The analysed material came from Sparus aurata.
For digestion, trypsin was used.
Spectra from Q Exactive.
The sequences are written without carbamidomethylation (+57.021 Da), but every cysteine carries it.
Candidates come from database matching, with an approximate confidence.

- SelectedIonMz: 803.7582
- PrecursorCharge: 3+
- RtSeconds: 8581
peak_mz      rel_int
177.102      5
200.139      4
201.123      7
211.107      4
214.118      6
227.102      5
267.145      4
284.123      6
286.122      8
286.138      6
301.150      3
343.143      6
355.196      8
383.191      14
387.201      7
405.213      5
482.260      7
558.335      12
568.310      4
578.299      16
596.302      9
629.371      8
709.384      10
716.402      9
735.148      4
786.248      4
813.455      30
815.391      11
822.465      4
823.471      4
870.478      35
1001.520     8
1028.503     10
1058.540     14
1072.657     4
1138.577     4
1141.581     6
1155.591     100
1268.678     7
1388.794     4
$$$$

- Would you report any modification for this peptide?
  None.

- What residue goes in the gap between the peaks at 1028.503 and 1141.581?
  With a residue mass of 113.084, leucine or isoleucine (L/I) matches the gap of 113.078.

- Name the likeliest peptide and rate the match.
  EVGFPEGVVNILPGMGPSAGAAIAR, almost certain

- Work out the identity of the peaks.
  558.34 y6, 629.37 y7, 716.40 y8, 813.46 y9, 870.48 y10, 1001.52 y11, 1058.54 y12, 1155.59 y13, 578.30 y13 2+, 1268.68 y14, 286.14 b3, 815.39 b8, 1028.50 b10, 1141.58 b11, 211.11 b2-H2O, 201.12 a2, 214.12 internal VN, 227.10 internal PE, 284.12 internal PEG, 286.12 internal PGM, 343.14 internal PGMG, 383.19 internal PEGV, 482.26 internal PEGVV, 596.30 internal PEGVVN

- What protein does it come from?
  aldehyde dehydrogenase (NAD(+)) (ALDH2, A0A671XID6), residues 231 to 255 (not unique: other genes encoding it, 1).

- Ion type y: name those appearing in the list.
  y6, y7, y8, y9, y10, y11, y12, y13 and y14.

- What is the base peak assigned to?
  The ion y13 accounts for m/z 1155.591: the last 13 residues (PGMGPSAGAAIAR), charge 1+.